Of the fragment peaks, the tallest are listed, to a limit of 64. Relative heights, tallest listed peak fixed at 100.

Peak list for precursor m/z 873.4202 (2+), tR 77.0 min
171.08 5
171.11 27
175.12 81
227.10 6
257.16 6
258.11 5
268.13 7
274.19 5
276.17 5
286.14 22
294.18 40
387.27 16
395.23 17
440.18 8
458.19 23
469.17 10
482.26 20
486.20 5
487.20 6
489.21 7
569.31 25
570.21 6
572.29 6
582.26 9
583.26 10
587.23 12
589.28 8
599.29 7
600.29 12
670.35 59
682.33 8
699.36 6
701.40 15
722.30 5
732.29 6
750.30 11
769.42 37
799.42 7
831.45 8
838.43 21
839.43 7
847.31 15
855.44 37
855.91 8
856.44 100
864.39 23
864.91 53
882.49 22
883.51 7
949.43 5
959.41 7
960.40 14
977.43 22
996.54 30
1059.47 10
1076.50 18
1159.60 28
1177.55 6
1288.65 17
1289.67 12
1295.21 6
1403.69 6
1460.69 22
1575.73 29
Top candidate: (+42.01)-KDGDEYNLVTSSTFK
Probability: 0.90
Competing matches: none found
Chemical formula: C76H116N18O29
Precursor mass error: +5.9 ppm
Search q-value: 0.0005
Order taken from the database: F14-K15
Fragment assignments:
171.11,b1
268.13,b2-H2O
276.17,y2-H2O
286.14,b2
294.18,y2
395.23,y3
440.18,b4-H2O
458.19,b4
482.26,y4
489.21,b8^2
569.31,y5
570.21,b5-NH3
587.23,b5
589.28,b10^2
670.35,y6
722.30,a6
732.29,b6-H2O
750.30,b6
769.42,y7
847.31,b7-NH3
864.91,precursor-NH3^2
882.49,y8
949.43,a8
959.41,b8-H2O
960.40,b8-NH3
977.43,b8
996.54,y9
1059.47,b9-NH3
1076.50,b9
1159.60,y10
1177.55,b10
1288.65,y11
1403.69,y12
1460.69,y13
1575.73,y14

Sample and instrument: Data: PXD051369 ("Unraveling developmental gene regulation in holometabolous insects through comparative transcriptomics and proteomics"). Organism(s): Bombyx mori. Conditions of this sample: material: whole animal; time: egg, freshly laid (white); stage: egg. The peptides come from proteins digested with trypsin. Precursors were fragmented using HCD; instrument: Orbitrap Exploris 480.